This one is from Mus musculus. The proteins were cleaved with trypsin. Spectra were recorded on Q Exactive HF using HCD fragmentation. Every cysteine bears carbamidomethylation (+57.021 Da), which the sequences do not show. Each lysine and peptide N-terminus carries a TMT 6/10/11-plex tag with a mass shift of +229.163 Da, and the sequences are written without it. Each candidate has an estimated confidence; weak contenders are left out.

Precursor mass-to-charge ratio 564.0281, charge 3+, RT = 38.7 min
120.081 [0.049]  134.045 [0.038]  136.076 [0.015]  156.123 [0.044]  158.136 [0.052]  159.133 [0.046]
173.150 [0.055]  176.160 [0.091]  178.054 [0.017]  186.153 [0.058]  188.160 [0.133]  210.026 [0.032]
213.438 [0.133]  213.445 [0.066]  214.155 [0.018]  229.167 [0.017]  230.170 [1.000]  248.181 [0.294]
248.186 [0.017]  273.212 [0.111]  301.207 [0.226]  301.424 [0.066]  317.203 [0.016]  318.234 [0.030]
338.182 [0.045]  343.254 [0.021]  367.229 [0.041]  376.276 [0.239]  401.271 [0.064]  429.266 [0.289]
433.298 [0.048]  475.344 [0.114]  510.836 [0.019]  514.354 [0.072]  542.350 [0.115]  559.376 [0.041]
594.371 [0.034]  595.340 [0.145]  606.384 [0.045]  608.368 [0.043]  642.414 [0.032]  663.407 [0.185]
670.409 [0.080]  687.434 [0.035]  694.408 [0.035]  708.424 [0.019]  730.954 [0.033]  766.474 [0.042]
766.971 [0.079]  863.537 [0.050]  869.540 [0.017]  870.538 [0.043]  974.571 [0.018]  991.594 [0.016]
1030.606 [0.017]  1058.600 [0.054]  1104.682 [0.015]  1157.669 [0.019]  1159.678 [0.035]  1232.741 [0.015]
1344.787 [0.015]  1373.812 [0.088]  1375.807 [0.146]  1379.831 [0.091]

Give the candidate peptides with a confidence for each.
#1 AQLQKGMVK | almost certain

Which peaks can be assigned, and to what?
whole tag	230.170
b2	429.266
y1	376.276
b1	301.207
y4	663.407
b3	542.350
y2	475.344
a1	273.212
b4	670.409
a3	514.354
a2	401.271
y3	606.384
b7^2	608.368
a4	642.414
y5^2	510.836

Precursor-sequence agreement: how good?
Error +2.7 ppm vs. calculated m/z 564.0266.

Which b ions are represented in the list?
b1, b2, b3, b4 and b7.

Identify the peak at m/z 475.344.
What appears at m/z 475.344 is y2, namely the last 2 residues (VK), charge 1+.